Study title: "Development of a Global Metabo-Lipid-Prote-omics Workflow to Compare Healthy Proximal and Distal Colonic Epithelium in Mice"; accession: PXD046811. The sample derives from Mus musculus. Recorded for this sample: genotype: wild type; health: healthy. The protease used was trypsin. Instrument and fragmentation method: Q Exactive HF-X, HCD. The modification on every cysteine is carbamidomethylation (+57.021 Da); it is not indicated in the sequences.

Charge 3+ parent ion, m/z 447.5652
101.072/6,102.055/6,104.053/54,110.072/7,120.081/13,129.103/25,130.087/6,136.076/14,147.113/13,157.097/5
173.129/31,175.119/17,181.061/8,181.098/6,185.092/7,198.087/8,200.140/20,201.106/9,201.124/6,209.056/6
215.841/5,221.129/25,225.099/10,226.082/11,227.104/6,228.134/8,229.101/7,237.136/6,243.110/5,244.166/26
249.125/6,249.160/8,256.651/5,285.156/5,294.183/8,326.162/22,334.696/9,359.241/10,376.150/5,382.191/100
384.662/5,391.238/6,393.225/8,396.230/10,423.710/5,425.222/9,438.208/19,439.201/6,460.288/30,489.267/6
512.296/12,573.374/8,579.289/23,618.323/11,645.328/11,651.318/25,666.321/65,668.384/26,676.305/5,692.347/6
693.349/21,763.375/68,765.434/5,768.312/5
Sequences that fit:
1. KN[Deamidated]HEEEITALR: 0.65
Fragment ions:
  102.055 E immonium
  110.072 H immonium
  175.119 y1
  227.104 b2-NH3
  359.241 y3
  376.150 b6-NH3^2
  384.662 b6^2
  460.288 y4
  573.374 y5
  768.312 b6